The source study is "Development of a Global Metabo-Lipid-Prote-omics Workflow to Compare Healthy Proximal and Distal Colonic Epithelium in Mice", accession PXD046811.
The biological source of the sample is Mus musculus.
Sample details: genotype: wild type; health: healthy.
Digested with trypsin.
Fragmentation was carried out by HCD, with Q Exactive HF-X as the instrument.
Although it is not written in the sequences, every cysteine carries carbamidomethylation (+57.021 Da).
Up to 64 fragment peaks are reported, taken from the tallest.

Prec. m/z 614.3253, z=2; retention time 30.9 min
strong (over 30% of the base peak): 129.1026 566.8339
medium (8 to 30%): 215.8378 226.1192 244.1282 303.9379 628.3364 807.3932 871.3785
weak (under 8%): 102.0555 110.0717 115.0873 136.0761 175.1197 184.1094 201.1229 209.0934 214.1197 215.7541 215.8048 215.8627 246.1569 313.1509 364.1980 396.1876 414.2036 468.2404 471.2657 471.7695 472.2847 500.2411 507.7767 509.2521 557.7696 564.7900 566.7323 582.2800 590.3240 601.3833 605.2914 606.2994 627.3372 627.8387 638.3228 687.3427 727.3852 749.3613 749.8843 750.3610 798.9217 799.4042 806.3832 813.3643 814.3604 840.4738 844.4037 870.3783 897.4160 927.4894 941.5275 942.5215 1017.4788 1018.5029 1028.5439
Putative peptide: VNSSLHSQISR, probability 90%
PTMs: none | Calculated mass: 1226.6367 Da | Bond coverage: 7 of 10 | Source protein: Laminin subunit gamma-1 (Lamc1, P02468) | Observed mass: 1226.636 Da
Peak annotations:
* 727.3852 = y6
* 564.7900 = y10²⁺
* 590.3240 = y5
* 214.1197 = b2
* 927.4894 = y8
* 175.1197 = y1
* 507.7767 = y9²⁺
* 840.4738 = y7
* 364.1980 = y6²⁺
* 638.3228 = b6
* 110.0717 = immonium H